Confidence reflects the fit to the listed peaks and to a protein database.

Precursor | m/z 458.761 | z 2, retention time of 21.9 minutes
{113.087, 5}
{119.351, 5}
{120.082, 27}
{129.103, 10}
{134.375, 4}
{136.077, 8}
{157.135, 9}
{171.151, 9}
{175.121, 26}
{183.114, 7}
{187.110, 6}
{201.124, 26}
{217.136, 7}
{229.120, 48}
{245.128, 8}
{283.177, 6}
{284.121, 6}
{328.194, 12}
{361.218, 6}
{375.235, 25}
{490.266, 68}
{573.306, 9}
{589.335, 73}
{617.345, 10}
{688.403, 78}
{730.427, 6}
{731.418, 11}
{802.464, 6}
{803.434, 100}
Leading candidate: IDVVDISR
Assignment confidence: almost certain
Modified residues: none
Monoisotopic mass: 915.5025 Da
Matched intensity: 73%
Source protein: Spermidine synthase (C3Y92_11250, A0A4P6HMC1)
Measured neutral mass: 915.507 Da
Ion assignments:
803.43  y7
688.40  y6
589.34  y5
490.27  y4
229.12  b2
175.12  y1
201.12  a2
375.24  y3
245.13  y2-NH3

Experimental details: Experimental condition: material: cells; genotype: wild type; treatment: electron donor: ethanol; dose: 20 mM; medium: sulfate basal medium with cobalt and vitamin B12; time: mid-exponential phase. The protease here was trypsin. MS instrument: Orbitrap Exploris 480 | fragmentation: HCD.